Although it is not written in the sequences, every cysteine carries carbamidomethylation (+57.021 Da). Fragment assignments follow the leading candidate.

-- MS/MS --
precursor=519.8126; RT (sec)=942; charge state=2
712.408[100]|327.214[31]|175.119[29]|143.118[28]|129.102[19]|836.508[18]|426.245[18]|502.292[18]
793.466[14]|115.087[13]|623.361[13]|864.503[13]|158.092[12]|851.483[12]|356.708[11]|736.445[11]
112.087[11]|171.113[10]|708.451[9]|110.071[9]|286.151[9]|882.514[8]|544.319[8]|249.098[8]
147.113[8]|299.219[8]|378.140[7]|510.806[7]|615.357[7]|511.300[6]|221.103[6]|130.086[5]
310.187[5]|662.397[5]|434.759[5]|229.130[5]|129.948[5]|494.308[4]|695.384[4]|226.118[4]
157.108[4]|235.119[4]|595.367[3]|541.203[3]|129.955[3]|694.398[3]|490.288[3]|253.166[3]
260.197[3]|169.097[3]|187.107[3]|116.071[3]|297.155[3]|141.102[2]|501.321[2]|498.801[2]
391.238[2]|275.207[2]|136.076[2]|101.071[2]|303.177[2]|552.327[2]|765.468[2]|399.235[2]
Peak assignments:
- 175.119: y1
- 303.177: y3
- 544.319: y6
- 615.357: y7
- 712.408: y8
- 356.708: y8++
- 434.759: y9++
- 171.113: b2
- 327.214: b3
- 552.327: b6
- 623.361: b7
- 736.445: b8
- 793.466: b9
- 864.503: b10
- 157.108: y1-H2O
- 158.092: y1-NH3
- 229.130: y2-NH3
- 286.151: y3-NH3
- 399.235: y4-NH3
- 695.384: y8-NH3
- 851.483: y9-NH3
- 426.245: y9-NH3++
- 310.187: b3-NH3
- 143.118: a2
- 299.219: a3
- 595.367: a7
- 708.451: a8
- 765.468: a9
- 836.508: a10
- 510.806: precursor-H2O++
- 511.300: precursor-NH3++
- 141.102: internal PA-CO
- 169.097: internal PA
- 226.118: internal PAG
- 297.155: internal PAGA
- 112.087: Imm-R-NH3
Best hit: GIRPAGALGAR - very strong, 99%
Molecular formula: C44H79N17O12 | Theoretical neutral mass: 1037.6094 Da | Error: +1.2 ppm | Backbone bonds with an ion: 9 of 10 | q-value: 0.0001 | Protein match: Protoporphyrinogen oxidase (PPOX, P50336) | Residues: 60-70 | Organism: Homo sapiens | Observed mass: 1037.611 Da

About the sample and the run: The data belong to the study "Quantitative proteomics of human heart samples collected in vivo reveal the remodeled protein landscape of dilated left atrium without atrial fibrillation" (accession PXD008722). The specimen is from Homo sapiens. Sample details: material: right atrium biopsy; clinical group: mitral valve regurgitation; fraction: 3. The digest was prepared with trypsin. The instrument was Q Exactive, and the fragmentation method was HCD.